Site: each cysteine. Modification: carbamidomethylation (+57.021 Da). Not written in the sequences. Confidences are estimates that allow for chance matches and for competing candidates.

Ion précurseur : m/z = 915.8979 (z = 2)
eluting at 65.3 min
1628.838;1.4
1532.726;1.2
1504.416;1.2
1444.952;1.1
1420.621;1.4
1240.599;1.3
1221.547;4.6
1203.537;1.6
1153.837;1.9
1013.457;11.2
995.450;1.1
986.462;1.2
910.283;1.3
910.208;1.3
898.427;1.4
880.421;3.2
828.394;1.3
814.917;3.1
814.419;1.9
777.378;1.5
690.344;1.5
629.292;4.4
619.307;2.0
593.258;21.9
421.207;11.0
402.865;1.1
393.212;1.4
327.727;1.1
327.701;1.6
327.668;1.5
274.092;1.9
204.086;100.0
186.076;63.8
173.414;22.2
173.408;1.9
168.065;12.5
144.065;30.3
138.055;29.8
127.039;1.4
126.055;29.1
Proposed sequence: no reliable match

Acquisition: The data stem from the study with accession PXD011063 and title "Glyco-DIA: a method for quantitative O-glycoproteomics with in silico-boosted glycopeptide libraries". Source organism: Homo sapiens. Sample details: material: cells; extract: tryptic digest, VVA lectin enrichment (Tn glycopeptides). Enzyme used for proteolysis: trypsin. Peptides were fragmented with HCD and the spectra were recorded on Orbitrap Fusion.